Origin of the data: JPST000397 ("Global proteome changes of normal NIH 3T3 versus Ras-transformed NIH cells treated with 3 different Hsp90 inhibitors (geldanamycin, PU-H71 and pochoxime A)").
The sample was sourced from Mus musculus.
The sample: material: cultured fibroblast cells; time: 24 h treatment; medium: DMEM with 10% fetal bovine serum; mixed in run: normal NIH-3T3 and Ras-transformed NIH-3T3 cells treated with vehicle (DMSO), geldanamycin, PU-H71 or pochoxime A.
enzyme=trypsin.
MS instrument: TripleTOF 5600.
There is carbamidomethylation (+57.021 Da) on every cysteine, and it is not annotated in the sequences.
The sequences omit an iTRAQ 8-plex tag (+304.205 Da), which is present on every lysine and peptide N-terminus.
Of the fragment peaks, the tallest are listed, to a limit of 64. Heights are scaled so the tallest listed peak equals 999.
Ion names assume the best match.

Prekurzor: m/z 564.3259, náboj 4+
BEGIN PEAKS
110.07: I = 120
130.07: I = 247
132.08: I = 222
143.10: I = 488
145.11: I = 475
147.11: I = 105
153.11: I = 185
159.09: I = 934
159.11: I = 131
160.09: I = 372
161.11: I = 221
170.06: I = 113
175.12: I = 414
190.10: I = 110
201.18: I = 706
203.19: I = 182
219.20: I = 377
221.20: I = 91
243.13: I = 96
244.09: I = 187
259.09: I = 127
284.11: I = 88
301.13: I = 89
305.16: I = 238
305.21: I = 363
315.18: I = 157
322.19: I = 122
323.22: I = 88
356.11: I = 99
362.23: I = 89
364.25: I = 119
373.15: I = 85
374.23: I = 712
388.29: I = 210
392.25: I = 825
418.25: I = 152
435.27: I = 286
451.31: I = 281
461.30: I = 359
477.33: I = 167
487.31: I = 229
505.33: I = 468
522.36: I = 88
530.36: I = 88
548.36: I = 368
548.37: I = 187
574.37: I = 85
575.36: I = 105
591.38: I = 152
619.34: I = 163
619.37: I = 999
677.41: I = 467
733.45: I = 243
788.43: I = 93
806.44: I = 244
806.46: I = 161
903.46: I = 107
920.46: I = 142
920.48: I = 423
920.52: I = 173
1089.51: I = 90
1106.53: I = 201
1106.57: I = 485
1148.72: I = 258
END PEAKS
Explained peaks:
* 175.12 = y1 +R
* 322.19 = y2 +F
* 435.27 = y3 +L
* 548.36 = y4 +I
* 677.41 = y5 +E
* 806.44 = y6 +E
* 920.48 = y7 +N
* 1106.57 = y8 +W
* 392.25 = b1 +S
* 505.33 = b2 +L
* 619.37 = b3 +N
* 1148.72 = b5 +PK
* 305.16 = y2-NH3
* 418.25 = y3-NH3
* 788.43 = y6-H2O
* 903.46 = y7-NH3
* 487.31 = b2-H2O
* 364.25 = a1
* 477.33 = a2
* 591.38 = a3
* 243.13 = internal EI
* 244.09 = internal NE
* 259.09 = internal EE
* 301.13 = internal WN
* 530.36 = internal PK
* 159.09 = imm(W)
* 305.21 = whole tag
What it could be:
1. SLNPKWNEEILFR (99%)
PTMs: only the fixed ones; Monoisotopic mass: 2253.2731 Da; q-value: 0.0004; Protein: E3 ubiquitin-protein ligase NEDD4 (Nedd4, P46935); Residues: 126-138; Residues the ladder does not order: P4-K5